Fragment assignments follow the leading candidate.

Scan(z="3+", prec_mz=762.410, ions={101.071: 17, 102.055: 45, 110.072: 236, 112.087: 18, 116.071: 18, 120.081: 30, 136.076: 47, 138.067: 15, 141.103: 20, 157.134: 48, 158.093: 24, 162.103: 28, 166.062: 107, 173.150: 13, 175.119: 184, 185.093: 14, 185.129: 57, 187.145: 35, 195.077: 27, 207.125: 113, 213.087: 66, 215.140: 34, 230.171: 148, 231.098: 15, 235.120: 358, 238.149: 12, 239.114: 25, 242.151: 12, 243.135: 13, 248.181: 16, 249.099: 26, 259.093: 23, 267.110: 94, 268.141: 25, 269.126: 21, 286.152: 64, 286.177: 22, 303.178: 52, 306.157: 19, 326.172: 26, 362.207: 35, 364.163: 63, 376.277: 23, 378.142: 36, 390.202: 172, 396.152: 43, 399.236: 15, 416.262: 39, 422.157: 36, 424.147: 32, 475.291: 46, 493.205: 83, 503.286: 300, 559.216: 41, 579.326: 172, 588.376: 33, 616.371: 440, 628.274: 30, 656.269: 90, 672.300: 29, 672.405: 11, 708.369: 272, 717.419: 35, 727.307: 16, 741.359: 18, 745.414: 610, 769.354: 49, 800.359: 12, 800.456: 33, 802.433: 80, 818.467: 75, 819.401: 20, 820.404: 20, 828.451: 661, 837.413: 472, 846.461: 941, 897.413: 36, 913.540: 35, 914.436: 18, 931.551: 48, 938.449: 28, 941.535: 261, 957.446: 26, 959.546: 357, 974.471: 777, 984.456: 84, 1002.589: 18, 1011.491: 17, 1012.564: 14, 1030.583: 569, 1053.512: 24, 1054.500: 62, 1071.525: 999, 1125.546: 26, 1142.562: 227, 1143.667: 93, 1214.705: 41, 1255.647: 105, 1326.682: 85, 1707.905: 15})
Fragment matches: y1 175.119, y2 303.178, y3 416.262, y4 579.326, y5 708.369, y6 837.413, y7 974.471, y8 1071.525, y9 1142.562, y10 1255.647, y11 1326.682, b1 390.202, b2 503.286, b3 616.371, b4 745.414, b5 846.461, b6 959.546, b7 1030.583, b8 1143.667, b9 1214.705, y1-NH3 158.093, y2-NH3 286.152, y3-NH3 399.236, y6-H2O 819.401, y7-NH3 957.446, y8-H2O 1053.512, y8-NH3 1054.500, b5-H2O 828.451, b6-H2O 941.535, b7-H2O 1012.564, a1 362.207, a2 475.291, a3 588.376, a4 717.419, a5 818.467, a6 931.551, a7 1002.589, int LA-CO 157.134, int LA 185.129, int TL-CO 187.145, int PH-CO 207.125, int ET-H2O 213.087, int TL 215.140, int ET 231.098, int PH 235.120, int HE-CO 239.114, int IQ 242.151, int LE 243.135, int HE-H2O 249.099, int EE 259.093, int HE 267.110, int TLA 286.177, int APH 306.157, int PHE 364.163, int HEE-H2O 378.142, int HEE 396.152, int EEY 422.157, int PHEE 493.205, int HEEY 559.216, int PHEEY 656.269, int PHEEYI 769.354, immonium Q 101.071, immonium E 102.055, immonium H 110.072, immonium R-NH3 112.087, immonium Y 136.076, cleaved tag 230.171, y6-H2O iso1 820.404
Candidates, best first: {"[+229.1629]-C[+57.0215]LLETLALAPHEEYIQR": "confident"}
Modified residues: a TMT 6/10/11-plex tag on the N-terminus and carbamidomethylation on C1; Elemental formula: C99[13C]4H166N25[15N]O30S; Share of listed intensity explained: 92%; Cleavages seen: 16 of 16; Protein: Protein O-mannosyl-transferase TMTC3 (TMTC3, Q6ZXV5); Species: Homo sapiens; Observed mass: 2284.208 Da; Order not fixed by the main ion series: none

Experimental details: Taxon: Homo sapiens. Tryptic digestion, TMT 10-plex labelling of eight samples, pooling, basic reversed-phase HPLC into 12 fractions; each fraction analysed directly for proteome and after phosphopeptide enrichment; HCD on Q Exactive HF-X; MaxQuant/Andromeda peak lists. Experimental condition: strain: iPSC line with NKX2-1 GFP and SFTPC tdTomato reporters; material: iPSC-derived alveolar epithelial type 2 cells; genotype: doxycycline-inducible KRAS G12D in AAVS1; extract: whole proteome; tmt mix: doxycycline vs vehicle. Proteins were subjected to digestion with trypsin. Mass spectrometer used: Q Exactive HF-X. Fragment peaks have been charge-reduced to 1+ wherever their charge could be determined.